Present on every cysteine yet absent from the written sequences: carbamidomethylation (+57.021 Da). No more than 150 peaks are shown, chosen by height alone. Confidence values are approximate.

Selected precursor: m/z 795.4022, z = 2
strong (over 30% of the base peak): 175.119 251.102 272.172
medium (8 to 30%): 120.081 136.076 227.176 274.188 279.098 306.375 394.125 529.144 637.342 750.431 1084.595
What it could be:
* DYDLSFVLHVEPR	confident, 99%
PTMs: none
Theoretical neutral mass: 1588.7886 Da
Precursor error: +0.8 ppm
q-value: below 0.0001
Order not shown by the fragments: D1-Y2, L4-V7, H9-E11
Annotated peaks:
- y2+, 272.17
- a2+, 251.10
- y1+, 175.12
- b2+, 279.10
- b3+, 394.13
- imm. F, 120.08
- imm. Y, 136.08
- y5+, 637.34
- y6+, 750.43

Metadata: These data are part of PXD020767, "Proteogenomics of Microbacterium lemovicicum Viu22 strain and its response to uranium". Sample source (organism): Microbacterium sp. LEw-1055. Recorded for this sample: strain: Viu22. Digest: trypsin. Instrument | Q Exactive HF.